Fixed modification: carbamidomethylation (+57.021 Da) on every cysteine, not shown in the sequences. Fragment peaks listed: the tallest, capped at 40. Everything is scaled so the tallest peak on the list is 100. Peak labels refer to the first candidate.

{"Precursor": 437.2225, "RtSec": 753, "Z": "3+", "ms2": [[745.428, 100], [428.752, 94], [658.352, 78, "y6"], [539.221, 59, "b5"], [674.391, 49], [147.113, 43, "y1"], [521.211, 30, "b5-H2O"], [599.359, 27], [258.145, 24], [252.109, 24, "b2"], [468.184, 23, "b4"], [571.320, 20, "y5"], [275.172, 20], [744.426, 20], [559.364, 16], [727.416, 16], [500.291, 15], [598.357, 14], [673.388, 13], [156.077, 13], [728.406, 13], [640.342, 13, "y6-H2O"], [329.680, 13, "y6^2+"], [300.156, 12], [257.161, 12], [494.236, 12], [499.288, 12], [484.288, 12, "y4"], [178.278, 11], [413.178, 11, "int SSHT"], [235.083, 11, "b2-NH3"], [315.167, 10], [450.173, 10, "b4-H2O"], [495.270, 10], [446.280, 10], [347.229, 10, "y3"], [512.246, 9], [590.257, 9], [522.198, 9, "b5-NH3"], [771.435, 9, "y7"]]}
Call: NHDTAISSHTVK
How sure: very high
Molecular formula: C54H88N18O20 | Share of listed intensity explained: 41% | Bonds covered: 8 of 11 | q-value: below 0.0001 | From protein: Outer kinetochore KNL1 complex subunit KNL1 (KNL1, Q8NG31) | Location: 738-749 | Neutral mass: 1308.646 Da
Probable co-eluting peptide: KADLAVQK [z=2] - y2 275.172, b3 315.167, b5 499.288, b6 598.357, y6 673.388, y7 744.426

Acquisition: Species listed for the study: Homo sapiens and Mus musculus. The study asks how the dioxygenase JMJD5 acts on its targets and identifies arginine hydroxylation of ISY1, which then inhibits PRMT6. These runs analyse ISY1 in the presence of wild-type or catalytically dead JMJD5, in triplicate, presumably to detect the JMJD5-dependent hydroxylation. Conditions of this sample: genotype: JMJD5 catalytically dead mutant. enzyme=trypsin. Run on Orbitrap Fusion Lumos, fragmented with HCD.